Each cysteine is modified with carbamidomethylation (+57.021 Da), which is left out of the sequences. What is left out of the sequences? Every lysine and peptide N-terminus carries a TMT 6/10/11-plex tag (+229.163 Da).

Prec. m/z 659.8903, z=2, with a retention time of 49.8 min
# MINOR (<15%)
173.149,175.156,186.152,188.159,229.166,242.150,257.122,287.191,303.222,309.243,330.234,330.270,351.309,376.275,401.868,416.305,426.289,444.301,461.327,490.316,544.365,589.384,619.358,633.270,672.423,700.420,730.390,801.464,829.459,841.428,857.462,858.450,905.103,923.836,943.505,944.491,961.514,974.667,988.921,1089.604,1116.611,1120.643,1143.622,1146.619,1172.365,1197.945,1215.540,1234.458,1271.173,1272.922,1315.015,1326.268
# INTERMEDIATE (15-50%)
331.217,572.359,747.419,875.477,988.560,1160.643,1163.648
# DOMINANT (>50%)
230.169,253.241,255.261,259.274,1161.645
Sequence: TIQQENK [0.99]
Modified residues: only the fixed ones
Chemical formula: C51[13C]8H101N13[15N]2O18
Intensity explained: 36%
Bond coverage: 6 of 6
Observed mass: 1317.766 Da
Order not shown by the fragments: none
Identified fragments:
376.275,y1
490.316,y2
619.358,y3
747.419,y4
875.477,y5
988.560,y6
331.217,b1
444.301,b2
572.359,b3
700.420,b4
829.459,b5
943.505,b6
730.390,y4-NH3
857.462,y5-H2O
858.450,y5-NH3
426.289,b2-H2O
303.222,a1
416.305,a2
544.365,a3
672.423,a4
801.464,a5
230.169,whole tag

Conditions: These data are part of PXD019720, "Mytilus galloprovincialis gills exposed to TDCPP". The biological source of the sample is Mytilus galloprovincialis. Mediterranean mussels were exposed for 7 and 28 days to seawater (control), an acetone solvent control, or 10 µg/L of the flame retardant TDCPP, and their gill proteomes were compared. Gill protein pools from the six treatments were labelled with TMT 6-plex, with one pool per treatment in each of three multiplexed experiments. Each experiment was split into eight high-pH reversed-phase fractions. Digest: trypsin. The spectra were recorded on LTQ Orbitrap Elite.